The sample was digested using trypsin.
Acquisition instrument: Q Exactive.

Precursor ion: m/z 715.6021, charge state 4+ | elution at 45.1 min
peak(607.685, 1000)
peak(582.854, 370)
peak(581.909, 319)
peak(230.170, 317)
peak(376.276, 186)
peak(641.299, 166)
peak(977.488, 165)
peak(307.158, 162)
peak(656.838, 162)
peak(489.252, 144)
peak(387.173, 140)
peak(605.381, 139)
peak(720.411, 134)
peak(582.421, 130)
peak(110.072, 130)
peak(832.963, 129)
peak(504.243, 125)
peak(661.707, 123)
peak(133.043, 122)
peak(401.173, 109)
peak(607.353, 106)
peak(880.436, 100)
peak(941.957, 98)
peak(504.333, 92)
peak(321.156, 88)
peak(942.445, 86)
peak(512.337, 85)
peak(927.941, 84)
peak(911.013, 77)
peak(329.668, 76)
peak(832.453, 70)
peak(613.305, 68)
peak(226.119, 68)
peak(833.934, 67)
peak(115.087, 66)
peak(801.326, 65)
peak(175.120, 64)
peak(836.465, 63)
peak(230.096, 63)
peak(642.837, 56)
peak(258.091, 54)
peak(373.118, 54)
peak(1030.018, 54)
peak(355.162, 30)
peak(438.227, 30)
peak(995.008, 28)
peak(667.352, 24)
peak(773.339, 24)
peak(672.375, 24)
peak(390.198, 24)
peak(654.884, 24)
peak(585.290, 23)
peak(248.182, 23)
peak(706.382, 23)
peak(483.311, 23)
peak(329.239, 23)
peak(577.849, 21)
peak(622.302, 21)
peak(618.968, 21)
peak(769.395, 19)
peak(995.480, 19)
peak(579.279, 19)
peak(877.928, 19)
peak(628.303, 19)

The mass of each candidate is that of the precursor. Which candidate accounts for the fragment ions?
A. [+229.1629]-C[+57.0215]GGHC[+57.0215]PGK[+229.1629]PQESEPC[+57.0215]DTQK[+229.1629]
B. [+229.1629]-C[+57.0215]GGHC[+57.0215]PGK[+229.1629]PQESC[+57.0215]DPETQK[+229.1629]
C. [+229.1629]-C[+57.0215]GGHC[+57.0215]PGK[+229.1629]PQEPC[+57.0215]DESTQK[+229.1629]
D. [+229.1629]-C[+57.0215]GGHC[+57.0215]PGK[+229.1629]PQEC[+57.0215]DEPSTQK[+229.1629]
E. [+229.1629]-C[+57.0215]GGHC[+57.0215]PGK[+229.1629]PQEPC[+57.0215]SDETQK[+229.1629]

A fits best.

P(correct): 99%
Peak labels:
imm H: 110.072
imm C(cam): 133.043
tag ion: 230.170
b4++: 321.156
internal PQE: 355.162
internal PC[+57.0215]D: 373.118
y1: 376.276
b1: 390.198
b5++: 401.173
b8+++: 438.227
y6++: 489.252
b3: 504.243
y2: 504.333
internal PGK[+229.1629]: 512.337
b12+++: 585.290
y3: 605.381
a4: 613.305
b13+++: 628.303
b4: 641.299
b8++: 656.838
internal C[+57.0215]PGK[+229.1629]: 672.375
y4: 720.411
b10++: 769.395
a5: 773.339
b5: 801.326
y5: 880.436
b13++: 941.957
y6: 977.488
y14++: 1030.018